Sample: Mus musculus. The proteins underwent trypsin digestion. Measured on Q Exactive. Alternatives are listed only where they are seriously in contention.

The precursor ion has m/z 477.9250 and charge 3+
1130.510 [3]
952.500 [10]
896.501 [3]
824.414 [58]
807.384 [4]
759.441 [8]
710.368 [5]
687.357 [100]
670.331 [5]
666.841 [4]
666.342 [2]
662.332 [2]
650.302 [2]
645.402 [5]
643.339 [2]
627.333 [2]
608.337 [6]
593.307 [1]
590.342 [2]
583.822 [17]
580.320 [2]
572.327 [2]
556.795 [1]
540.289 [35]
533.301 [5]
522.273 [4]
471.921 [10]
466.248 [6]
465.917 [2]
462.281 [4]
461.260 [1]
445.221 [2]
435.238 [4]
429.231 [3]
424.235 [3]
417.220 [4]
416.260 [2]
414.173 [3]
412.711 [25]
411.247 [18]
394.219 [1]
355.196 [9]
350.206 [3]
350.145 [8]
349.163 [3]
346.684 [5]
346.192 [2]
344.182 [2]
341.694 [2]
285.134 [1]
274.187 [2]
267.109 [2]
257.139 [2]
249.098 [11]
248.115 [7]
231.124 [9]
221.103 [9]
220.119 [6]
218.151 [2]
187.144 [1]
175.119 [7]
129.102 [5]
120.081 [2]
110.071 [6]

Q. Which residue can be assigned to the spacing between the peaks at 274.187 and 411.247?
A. Peak-to-peak difference 137.060; matches histidine (H), residue mass 137.059.

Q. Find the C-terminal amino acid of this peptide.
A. R (arginine).

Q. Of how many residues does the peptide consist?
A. Length: 11 residues.

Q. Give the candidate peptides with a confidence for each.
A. QHTLKHFEHVR, 0.99

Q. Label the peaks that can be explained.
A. 175.119 y1 +R; 274.187 y2 +V; 411.247 y3 +H; 540.289 y4 +E; 687.357 y5 +F; 344.182 y5^2+; 824.414 y6 +H; 412.711 y6^2+; 533.301 y8^2+ +LK; 583.822 y9^2+ +T; 435.238 y10^3+ +H; 394.219 y3-17; 522.273 y4-18; 670.331 y5-17; 807.384 y6-17; 248.115 b2-18; 249.098 b2-17; 349.163 b3-18; 350.145 b3-17; 590.342 b5-18; 471.921 precursor-18^3+; 257.139 internal HF-28; 267.109 internal EH; 285.134 internal HF; 110.071 Imm-H; 120.081 Imm-F